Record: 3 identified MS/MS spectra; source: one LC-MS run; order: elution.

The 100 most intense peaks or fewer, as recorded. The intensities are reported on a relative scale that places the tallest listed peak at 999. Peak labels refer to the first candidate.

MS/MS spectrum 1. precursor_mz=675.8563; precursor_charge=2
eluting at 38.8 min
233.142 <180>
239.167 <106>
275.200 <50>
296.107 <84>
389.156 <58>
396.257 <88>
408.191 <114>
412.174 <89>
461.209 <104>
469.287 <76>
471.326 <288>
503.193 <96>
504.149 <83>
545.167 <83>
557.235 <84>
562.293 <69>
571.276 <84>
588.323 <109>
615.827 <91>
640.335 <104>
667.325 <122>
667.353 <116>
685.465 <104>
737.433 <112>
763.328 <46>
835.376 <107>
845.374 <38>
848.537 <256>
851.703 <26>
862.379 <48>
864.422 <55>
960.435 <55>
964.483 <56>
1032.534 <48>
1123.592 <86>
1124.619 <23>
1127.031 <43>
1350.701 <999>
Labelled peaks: y4 at 471.326; y6 +TI at 685.465; y7 +Y at 848.537; y9 +DC(cam) at 1123.592; y9^2+ at 562.293; b4 at 503.193; b7-18 at 862.379; b8-17 at 960.435; p-17^2+ at 667.353
Best match: NLDC(cam)YTIPVKK, probability 90%
Chemical formula: C60H99N15O18S; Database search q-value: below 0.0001; Residues whose order the peaks leave open: N1-L2, D3-C4, T6-I7, P8-K11

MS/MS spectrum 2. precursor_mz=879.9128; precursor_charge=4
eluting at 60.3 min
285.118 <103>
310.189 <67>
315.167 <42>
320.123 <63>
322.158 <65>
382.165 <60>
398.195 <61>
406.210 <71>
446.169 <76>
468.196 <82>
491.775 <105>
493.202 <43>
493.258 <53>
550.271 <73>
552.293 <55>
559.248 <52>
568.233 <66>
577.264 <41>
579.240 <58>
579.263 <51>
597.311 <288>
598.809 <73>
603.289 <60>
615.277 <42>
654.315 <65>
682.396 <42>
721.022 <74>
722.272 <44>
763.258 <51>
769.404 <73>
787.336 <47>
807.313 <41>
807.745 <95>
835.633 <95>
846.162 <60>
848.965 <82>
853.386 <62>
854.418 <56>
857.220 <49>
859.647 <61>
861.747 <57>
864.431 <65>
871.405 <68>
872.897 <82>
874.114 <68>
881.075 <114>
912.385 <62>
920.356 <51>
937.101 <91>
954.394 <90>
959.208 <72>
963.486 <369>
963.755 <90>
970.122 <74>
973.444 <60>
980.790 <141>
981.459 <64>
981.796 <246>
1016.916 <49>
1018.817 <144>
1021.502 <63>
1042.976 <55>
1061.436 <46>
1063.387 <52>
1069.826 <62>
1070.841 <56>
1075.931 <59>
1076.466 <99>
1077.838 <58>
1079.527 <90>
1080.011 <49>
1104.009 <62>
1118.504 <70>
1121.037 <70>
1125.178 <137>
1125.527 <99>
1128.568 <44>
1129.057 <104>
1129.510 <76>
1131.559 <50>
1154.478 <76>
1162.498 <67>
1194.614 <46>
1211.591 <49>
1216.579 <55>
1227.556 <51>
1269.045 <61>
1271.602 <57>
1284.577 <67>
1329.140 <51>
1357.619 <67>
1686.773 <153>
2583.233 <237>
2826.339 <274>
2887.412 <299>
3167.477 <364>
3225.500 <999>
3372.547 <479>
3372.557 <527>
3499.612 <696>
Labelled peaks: y4 at 552.293; y7 +SNT at 854.418; y10^2+ +PNK at 597.311; y18^2+ at 1079.527; y19^2+ +V at 1129.057; y21 +YY at 2583.233; y21^3+ at 861.747; y23 +NE at 2826.339; y24^3+ +N at 980.790; y27 +GDL at 3225.500; y28 +F at 3372.557; y28^2+ at 1686.773; b6 at 577.264; b20^2+ at 1162.498; b28^3+ at 1069.826; b5-18 at 446.169; b6-18 at 559.248; b8-18 at 787.336; int FGD at 320.123
Best match: GSFGDLNNEYYVTDENYVKDPNKSNTLEYK, probability 90%
Chemical formula: C155H226N38O56; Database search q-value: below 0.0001; Residues whose order the peaks leave open: G1-S2, G4-L6, N8-E9, T13-D20, P21-K23, S24-T26, L27-E28, Y29-K30

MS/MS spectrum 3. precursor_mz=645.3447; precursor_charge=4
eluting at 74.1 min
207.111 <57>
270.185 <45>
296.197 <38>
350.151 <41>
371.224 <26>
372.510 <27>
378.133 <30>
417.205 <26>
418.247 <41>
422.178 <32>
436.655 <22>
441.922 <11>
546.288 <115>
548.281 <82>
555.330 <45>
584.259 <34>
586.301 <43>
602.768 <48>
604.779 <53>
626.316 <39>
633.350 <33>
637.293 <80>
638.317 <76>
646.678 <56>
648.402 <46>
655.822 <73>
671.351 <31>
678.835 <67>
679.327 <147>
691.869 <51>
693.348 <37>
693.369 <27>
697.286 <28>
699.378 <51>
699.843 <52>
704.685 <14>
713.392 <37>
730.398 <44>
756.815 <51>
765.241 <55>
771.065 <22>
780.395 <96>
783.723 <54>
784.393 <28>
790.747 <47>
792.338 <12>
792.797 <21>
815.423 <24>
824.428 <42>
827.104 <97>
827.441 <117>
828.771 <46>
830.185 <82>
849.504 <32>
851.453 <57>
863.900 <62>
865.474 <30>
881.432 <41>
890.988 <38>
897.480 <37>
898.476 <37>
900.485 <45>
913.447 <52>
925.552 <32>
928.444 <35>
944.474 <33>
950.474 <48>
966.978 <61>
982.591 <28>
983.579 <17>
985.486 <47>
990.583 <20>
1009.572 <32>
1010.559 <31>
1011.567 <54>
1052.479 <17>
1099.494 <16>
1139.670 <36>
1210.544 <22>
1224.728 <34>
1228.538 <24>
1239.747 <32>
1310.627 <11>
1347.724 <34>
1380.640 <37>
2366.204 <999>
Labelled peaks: y4 at 546.288; y5 +F at 693.348; y6 +S at 780.395; y9 +DGF at 1099.494; y10 +E at 1228.538; y11^2+ +K at 678.835; y21 at 2366.204; y22^3+ +I at 827.104; b3 +VIG at 270.185; b11^2+ at 555.330; y10-18 at 1210.544; b8-17 at 865.474; b17-18^2+ at 890.988; y22^3+ M+1 at 827.441
Best match: VIGIIDRDGGLIKEDGFSFEEIR, probability 90%
Chemical formula: C115H184N30O37; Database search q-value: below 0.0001; Residues whose order the peaks leave open: I4-L11, D15-F17, E20-R23

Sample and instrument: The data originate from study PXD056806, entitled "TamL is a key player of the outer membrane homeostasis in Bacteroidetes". The sample derives from Flavobacterium johnsoniae. The study asks what the TamA-like lipoprotein TamL does in the Bacteroidota Flavobacterium johnsoniae, using an IPTG-controlled TamL depletion strain. Cells were grown with IPTG (TamL expressed) or without it (TamL depleted), and outer membrane fractions and outer membrane vesicles were compared by label-free proteomics, with lipidomics and pull-downs as further analyses. Experimental condition: medium: CYE medium. Digestion enzyme: trypsin. What were the spectra measured on? timsTOF Pro.